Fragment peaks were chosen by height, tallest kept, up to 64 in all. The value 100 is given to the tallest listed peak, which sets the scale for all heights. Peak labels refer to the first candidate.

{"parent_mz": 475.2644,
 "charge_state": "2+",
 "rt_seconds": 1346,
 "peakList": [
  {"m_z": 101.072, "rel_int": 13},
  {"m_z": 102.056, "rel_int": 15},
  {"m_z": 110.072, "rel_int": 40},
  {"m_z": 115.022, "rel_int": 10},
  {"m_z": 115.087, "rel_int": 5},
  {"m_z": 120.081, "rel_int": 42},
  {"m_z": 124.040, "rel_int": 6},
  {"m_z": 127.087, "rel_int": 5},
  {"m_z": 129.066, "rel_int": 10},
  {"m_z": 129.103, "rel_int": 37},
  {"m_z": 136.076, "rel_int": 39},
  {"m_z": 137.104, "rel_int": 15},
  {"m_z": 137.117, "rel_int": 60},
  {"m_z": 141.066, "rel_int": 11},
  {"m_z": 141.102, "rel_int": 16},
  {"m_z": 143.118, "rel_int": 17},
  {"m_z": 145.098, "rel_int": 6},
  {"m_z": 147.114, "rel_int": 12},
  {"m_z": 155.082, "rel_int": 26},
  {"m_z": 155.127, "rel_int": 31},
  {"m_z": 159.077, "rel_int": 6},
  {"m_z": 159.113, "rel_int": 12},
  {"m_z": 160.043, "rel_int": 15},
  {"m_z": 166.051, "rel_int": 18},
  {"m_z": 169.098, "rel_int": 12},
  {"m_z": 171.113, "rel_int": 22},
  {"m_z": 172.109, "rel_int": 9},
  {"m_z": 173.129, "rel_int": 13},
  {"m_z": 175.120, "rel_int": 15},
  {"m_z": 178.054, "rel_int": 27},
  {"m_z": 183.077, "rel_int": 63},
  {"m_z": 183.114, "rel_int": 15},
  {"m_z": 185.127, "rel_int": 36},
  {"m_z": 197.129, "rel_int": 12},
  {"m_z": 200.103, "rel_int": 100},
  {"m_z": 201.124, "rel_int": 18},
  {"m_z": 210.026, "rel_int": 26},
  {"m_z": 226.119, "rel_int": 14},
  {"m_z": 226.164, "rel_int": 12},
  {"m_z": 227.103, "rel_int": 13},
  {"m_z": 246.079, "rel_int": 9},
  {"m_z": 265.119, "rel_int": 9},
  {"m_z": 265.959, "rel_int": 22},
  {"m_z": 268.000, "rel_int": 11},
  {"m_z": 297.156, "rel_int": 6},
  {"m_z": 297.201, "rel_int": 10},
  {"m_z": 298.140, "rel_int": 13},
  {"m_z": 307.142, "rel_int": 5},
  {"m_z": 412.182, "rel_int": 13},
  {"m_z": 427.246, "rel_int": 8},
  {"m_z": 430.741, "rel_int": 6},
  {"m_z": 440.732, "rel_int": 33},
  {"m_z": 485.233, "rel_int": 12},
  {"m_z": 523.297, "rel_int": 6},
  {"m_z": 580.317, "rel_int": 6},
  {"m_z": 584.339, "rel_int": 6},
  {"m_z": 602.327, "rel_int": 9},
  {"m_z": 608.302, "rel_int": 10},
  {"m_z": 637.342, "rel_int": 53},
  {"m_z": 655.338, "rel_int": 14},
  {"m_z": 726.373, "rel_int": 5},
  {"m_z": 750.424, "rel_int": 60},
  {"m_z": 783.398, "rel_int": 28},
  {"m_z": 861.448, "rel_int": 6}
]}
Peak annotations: 155.127 y1; 226.164 y2; 297.201 y3; 523.297 y5; 580.317 y6; 637.342 y7; 750.424 y8; 200.103 b2; 137.117 y1-H2O; 861.448 y9-NH3; 430.741 y9-H2O++; 183.077 b2-NH3; 172.109 a2; 298.140 int. PEA; 101.072 imm Q; 102.056 imm E
Candidate: AQLGGPEAAK(+8.01)
Confidence: confident, 99%
Modified residues: a heavy SILAC label on K10 | Formula: C34[13C]6H68N10[15N]2O14 | Monoisotopic mass: 948.5120 Da | Mass error: +2.4 ppm | Share of listed intensity explained: 37% | Cleavages seen: 7 of 9 | Neutral mass: 948.514 Da | Residues the ladder does not order: A1-Q2, P6-E7

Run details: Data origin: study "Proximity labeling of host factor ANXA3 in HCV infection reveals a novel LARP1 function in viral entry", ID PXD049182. Conditions of this sample: organism: Homo sapiens; hepatitis C virus; strain: Huh7.5; material: cell lysate streptavidin pull-down; extract: biotinylated proteins, streptavidin enrichment, in-gel trypsin digest. Digestion: trypsin. How were the spectra acquired? On Q Exactive, using HCD.